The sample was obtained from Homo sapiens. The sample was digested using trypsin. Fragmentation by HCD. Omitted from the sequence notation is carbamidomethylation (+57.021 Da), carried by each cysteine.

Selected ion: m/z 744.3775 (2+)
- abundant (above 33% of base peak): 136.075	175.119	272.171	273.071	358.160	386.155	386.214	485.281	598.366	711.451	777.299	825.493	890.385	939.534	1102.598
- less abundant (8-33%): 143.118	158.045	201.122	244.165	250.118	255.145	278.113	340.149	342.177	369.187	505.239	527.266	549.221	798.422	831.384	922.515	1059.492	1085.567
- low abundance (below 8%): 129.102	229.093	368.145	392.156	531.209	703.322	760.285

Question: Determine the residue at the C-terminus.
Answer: R (arginine).

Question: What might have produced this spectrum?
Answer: [+42.0106]-DDLYNNLIVNPR
Probability correct: 99%
Alternatives: n/a

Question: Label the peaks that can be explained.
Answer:
y2: 272.17
b3: 386.16
y5: 598.37
y8: 939.53
y4: 485.28
y3: 386.21
y9: 1102.60
y6: 711.45
imm. Y: 136.08
a3: 358.16
y7: 825.49
b6: 777.30
b7: 890.39
y1: 175.12
b2: 273.07
b4: 549.22
y2-NH3: 255.15
int YN: 278.11
y3-NH3: 369.19
y9-NH3: 1085.57
int NNL: 342.18
y8-NH3: 922.52
b1: 158.05
int YN-CO: 250.12
int LYNN: 505.24
int NN: 229.09
b4-H2O: 531.21
int YNN: 392.16
b3-H2O: 368.15

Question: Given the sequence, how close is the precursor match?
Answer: Theoretical m/z = 744.3781, thus error = -0.8 ppm.

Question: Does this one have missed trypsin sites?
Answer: Zero missed sites.

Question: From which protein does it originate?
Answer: Arginase-2, mitochondrial (ARG2, P78540), residues 79 to 90.